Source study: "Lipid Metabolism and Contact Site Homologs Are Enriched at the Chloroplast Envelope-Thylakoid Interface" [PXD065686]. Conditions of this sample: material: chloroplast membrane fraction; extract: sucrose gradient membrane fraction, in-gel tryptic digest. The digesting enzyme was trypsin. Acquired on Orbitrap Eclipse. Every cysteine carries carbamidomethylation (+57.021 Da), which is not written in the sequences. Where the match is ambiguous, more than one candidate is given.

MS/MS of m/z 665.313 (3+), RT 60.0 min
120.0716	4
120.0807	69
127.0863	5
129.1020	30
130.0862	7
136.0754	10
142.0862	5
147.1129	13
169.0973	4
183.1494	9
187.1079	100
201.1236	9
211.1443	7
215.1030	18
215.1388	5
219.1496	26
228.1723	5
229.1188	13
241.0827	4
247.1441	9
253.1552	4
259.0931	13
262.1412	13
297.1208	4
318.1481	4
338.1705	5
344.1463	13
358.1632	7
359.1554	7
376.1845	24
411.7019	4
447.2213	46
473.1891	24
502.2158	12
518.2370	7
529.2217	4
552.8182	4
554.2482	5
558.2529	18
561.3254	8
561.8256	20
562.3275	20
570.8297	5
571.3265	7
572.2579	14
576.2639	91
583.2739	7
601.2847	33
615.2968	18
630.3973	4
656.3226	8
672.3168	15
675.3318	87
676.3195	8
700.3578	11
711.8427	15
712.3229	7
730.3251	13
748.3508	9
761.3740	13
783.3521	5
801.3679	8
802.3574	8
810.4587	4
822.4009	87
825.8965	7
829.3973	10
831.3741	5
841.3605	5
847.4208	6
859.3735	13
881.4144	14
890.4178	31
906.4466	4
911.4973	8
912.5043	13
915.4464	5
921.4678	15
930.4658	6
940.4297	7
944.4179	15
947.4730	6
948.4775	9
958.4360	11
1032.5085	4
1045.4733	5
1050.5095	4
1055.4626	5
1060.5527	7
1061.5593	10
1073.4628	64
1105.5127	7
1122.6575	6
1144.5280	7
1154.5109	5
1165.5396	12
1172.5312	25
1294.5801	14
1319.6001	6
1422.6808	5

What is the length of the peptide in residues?
Number of residues: 17.

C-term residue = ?
Lysine, i.e. K.

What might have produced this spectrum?
* DVEEVKEDEVFVEANDK (confident, 99%)

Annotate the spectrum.
187.11 = a2 | 576.26 = y5 | 822.40 = y7 | 675.33 = y6 | 120.08 = immonium F | 1073.46 = b9 | 447.22 = y4 | 890.42 = y15^2+ | 129.10 = y1-18 | 219.15 = internal VF-28 | 1172.53 = b10 | 473.19 = b4 | 376.18 = y3 | 215.10 = b2 | 558.25 = y5-18 | 944.42 = b8 | 711.84 = y12^2+ | 921.47 = y8 | 1294.58 = y11 | 881.41 = y15-18^2+ | 572.26 = b5 | 262.14 = y2 | 229.12 = internal VE | 259.09 = internal EE | 761.37 = y13^2+ | 344.15 = b3 | 147.11 = y1 | 502.22 = internal KEDE | 1165.54 = y10 | 700.36 = b6 | 829.40 = b7 | 201.12 = internal VE-28 | 247.14 = internal VF | 801.37 = b14-17^2+ | 359.16 = y3-17 | 583.27 = y10^2+ | 358.16 = internal VEE | 825.90 = y14^2+ | 130.09 = y1-17 | 1319.60 = b11 | 554.25 = b5-18 | 338.17 = y6^2+ | 1055.46 = b9-18 | 1154.51 = b10-18 | 1422.68 = y12 | 1045.47 = a9 | 228.17 = internal VK | 1050.51 = y9 | 411.70 = y7^2+ | 241.08 = internal EE-18 | 1032.51 = y9-18

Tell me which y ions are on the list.
y1, y2, y3, y4, y5, y6, y7, y8, y9, y10, y11, y12, y13, y14 and y15.

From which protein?
Chloroplast protein import component Toc159 (Q9LKR1, Pisum sativum), residues 109 to 125 (shared; other genes: 1).

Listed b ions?
b2, b3, b4, b5, b6, b7, b8, b9, b10 and b11.

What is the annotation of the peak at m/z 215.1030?
mz=215.1030; ion=b2; description=the first 2 residues (DV), charge 1+